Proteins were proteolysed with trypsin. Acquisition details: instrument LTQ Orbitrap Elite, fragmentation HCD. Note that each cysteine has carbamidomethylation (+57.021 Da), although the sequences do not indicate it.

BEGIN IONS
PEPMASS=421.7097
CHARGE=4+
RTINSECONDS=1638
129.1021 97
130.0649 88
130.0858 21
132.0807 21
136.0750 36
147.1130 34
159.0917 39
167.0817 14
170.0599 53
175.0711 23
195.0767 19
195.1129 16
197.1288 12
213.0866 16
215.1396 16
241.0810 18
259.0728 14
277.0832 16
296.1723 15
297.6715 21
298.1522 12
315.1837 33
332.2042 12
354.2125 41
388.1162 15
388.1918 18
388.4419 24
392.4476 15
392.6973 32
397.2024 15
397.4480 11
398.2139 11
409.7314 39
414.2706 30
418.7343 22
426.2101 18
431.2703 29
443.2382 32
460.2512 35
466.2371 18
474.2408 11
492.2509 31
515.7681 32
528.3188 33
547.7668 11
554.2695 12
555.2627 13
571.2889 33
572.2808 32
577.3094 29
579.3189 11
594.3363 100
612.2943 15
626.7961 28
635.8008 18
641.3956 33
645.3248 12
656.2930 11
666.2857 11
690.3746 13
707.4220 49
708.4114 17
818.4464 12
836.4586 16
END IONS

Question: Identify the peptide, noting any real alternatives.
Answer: KWQEEM[+15.9949]ELYRQK
How sure: very high
Other contenders: nothing close

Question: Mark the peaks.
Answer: 147.1130 (y1), 431.2703 (y3), 594.3363 (y4), 297.6715 (y4²⁺), 707.4220 (y5), 354.2125 (y5²⁺), 836.4586 (y6), 418.7343 (y6²⁺), 492.2509 (y7²⁺), 315.1837 (b2), 443.2382 (b3), 572.2808 (b4), 129.1021 (y1-H2O), 130.0858 (y1-NH3), 577.3094 (y4-NH3), 818.4464 (y6-H2O), 409.7314 (y6-H2O²⁺), 460.2512 (y7-CH4SO²⁺), 547.7668 (y8-H2O²⁺), 612.2943 (y9-H2O²⁺), 298.1522 (b2-NH3), 426.2101 (b3-NH3), 554.2695 (b4-H2O), 555.2627 (b4-NH3), 259.0728 (int(EM[+15.9949]-H2O)), 277.0832 (int(EM[+15.9949])), 136.0750 (immonium Y), 159.0917 (immonium W)